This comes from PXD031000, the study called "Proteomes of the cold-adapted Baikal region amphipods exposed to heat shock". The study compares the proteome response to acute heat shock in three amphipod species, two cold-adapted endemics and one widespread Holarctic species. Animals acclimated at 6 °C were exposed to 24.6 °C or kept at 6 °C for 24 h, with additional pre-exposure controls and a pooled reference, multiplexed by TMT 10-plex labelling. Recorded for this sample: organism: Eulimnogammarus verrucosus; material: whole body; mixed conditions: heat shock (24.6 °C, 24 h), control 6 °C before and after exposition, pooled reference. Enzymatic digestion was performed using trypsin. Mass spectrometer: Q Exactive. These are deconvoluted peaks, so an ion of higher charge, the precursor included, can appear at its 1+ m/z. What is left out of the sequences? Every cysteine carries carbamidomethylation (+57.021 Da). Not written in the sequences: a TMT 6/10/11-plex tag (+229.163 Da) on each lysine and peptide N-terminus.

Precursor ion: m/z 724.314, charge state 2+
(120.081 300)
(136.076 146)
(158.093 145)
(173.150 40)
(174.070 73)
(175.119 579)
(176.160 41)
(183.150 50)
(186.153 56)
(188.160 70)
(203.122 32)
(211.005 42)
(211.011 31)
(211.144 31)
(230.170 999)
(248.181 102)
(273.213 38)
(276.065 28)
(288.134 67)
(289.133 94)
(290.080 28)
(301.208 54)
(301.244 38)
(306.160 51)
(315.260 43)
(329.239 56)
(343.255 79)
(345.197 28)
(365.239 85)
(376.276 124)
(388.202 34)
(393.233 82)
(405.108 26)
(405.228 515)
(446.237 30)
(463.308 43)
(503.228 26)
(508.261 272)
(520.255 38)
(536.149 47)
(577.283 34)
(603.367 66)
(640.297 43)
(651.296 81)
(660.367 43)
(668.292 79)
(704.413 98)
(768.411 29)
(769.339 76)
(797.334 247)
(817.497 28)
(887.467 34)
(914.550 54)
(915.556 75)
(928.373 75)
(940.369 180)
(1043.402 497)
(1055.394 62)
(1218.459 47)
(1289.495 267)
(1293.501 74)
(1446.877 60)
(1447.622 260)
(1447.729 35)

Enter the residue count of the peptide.
Its length is 9 residues.

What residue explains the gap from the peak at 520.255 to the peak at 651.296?
The spacing comes out at 131.041. That corresponds to methionine (M), residue mass 131.040.

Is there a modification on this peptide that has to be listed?
No, none.

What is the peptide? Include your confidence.
YDCEMDVMR (confidence 0.99)

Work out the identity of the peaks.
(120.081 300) [unknown]
(136.076 146) [imm Y]
(158.093 145) [y1-NH3+]
(173.150 40) [unknown]
(174.070 73) [unknown]
(175.119 579) [y1+]
(176.160 41) [unknown]
(183.150 50) [unknown]
(186.153 56) [unknown]
(188.160 70) [unknown]
(203.122 32) [unknown]
(211.005 42) [unknown]
(211.011 31) [unknown]
(211.144 31) [unknown]
(230.170 999) [whole tag]
(248.181 102) [unknown]
(273.213 38) [unknown]
(276.065 28) [int(DC)]
(288.134 67) [unknown]
(289.133 94) [y2-NH3+]
(290.080 28) [int(CE)]
(301.208 54) [unknown]
(301.244 38) [unknown]
(306.160 51) [y2+]
(315.260 43) [unknown]
(329.239 56) [unknown]
(343.255 79) [unknown]
(345.197 28) [unknown]
(365.239 85) [a1+]
(376.276 124) [unknown]
(388.202 34) [y3-NH3+]
(393.233 82) [b1+]
(405.108 26) [int(DCE)]
(405.228 515) [y3+]
(446.237 30) [unknown]
(463.308 43) [unknown]
(503.228 26) [y4-NH3+]
(508.261 272) [b2+]
(520.255 38) [y4+]
(536.149 47) [int(DCEM)]
(577.283 34) [unknown]
(603.367 66) [unknown]
(640.297 43) [a3+]
(651.296 81) [y5+]
(660.367 43) [unknown]
(668.292 79) [b3+]
(704.413 98) [unknown]
(768.411 29) [unknown]
(769.339 76) [a4+]
(797.334 247) [b4+]
(817.497 28) [unknown]
(887.467 34) [unknown]
(914.550 54) [unknown]
(915.556 75) [unknown]
(928.373 75) [b5+]
(940.369 180) [y7+]
(1043.402 497) [b6+]
(1055.394 62) [y8+]
(1218.459 47) [unknown]
(1289.495 267) [unknown]
(1293.501 74) [unknown]
(1446.877 60) [unknown]
(1447.622 260) [p+]
(1447.729 35) [unknown]

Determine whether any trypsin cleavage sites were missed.
There are none.

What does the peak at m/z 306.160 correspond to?
m/z 306.160 is y2+: the last 2 residues (MR), charge 1+.

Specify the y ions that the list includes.
y1, y2, y3, y4, y5, y7 and y8.

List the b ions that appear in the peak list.
b1, b2, b3, b4, b5 and b6.